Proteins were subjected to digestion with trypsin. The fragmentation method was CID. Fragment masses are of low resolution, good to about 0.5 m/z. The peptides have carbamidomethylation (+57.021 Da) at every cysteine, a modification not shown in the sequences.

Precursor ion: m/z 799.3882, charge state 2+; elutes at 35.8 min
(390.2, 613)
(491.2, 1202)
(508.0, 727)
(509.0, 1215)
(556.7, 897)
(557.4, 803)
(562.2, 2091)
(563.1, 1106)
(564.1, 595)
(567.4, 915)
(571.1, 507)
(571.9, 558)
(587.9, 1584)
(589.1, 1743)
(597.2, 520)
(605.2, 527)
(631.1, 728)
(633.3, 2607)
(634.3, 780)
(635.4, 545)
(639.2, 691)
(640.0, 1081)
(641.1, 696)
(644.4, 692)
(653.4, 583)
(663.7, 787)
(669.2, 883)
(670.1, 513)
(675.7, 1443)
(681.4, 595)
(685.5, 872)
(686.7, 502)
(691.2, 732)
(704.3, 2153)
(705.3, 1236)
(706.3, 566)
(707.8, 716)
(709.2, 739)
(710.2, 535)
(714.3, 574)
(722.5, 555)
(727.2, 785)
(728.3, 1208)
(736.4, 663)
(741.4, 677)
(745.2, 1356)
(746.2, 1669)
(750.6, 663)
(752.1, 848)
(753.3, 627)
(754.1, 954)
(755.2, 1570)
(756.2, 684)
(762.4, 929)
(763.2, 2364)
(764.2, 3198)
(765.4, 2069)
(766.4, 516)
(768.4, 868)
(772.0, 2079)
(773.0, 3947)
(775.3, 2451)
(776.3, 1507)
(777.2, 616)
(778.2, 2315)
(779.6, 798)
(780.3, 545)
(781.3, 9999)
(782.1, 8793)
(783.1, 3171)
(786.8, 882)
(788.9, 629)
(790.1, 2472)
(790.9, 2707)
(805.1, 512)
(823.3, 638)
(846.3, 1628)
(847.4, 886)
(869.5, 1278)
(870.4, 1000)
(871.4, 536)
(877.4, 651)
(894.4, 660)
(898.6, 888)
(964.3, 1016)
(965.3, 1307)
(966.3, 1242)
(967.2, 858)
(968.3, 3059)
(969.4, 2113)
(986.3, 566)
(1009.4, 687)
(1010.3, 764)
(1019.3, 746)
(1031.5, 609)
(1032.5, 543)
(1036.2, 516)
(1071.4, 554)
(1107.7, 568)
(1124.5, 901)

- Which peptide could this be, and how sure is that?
    VASSEDYAAAAATATAK (confidence 99%)

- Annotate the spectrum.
  633.3  y7
775.3  y9
704.3  y8
562.2  y6
589.1  b6
846.3  y10
776.3  y9 13C
965.3  b10
705.3  y8 13C
491.2  y5
1124.5  y12
847.4  y10 13C
752.1  b7
634.3  y7 13C
1009.4  y11
894.4  b9
823.3  b8
390.2  y4
571.1  b6-H2O

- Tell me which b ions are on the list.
  b6, b7, b8, b9 and b10.

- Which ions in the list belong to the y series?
  y4, y5, y6, y7, y8, y9, y10, y11 and y12.

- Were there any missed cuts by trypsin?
  No missed cleavages.

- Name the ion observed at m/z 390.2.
  The peak at m/z 390.2 is y4: the last 4 residues (ATAK), charge 1+.